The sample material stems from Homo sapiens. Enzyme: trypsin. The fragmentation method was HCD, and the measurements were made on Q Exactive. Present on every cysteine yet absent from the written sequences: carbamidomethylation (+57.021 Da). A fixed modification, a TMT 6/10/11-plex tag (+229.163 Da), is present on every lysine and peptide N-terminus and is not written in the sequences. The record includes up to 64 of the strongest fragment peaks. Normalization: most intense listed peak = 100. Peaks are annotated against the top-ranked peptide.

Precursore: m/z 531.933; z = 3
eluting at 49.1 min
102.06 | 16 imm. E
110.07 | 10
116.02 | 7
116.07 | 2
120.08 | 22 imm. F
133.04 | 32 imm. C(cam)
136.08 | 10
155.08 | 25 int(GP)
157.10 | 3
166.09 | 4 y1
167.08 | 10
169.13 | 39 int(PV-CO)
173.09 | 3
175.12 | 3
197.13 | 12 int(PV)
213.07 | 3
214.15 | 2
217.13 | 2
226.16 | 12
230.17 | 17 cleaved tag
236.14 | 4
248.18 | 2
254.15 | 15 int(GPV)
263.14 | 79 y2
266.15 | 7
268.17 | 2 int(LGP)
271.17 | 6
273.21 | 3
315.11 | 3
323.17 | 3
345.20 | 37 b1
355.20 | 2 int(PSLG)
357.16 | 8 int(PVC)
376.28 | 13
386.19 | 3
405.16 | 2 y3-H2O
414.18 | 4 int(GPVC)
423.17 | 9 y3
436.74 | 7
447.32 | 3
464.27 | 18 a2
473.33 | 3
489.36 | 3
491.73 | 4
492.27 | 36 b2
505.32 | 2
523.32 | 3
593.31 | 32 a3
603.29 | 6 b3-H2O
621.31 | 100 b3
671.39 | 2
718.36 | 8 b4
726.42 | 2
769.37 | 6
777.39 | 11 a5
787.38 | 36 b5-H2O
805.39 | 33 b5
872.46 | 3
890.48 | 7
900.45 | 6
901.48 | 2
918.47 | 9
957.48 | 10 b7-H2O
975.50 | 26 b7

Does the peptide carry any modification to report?
No reportable modification.

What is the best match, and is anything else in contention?
DFEPSLGPVCPF 99%